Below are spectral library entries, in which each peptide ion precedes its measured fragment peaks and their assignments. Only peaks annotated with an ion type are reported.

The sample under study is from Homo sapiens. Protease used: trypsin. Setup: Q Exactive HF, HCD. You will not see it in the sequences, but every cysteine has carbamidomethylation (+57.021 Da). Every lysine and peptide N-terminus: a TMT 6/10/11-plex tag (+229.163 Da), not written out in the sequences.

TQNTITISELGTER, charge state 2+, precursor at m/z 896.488
"112.087","4" imm(R-NH3)
"158.092","9" y1-NH3+
"175.119","34" y1+
"230.170","100" cleaved tag
"287.135","6" y2-NH3+
"303.222","12" a1+
"331.218","22" b1+
"445.204","5" y4-NH3+
"459.276","15" b2+
"462.229","5" y4+
"573.319","16" b3+
"575.315","18" y5+
"646.373","11" a4+
"656.357","5" b4-H2O+
"674.367","25" b4+
"759.455","7" a5+
"787.450","17" b5+
"791.389","6" y7+
"870.487","9" b6-H2O+
"888.502","13" b6+
"1001.582","4" b7+
"1005.520","8" y9+
"1219.652","5" y11+
Reliability: secure, 99%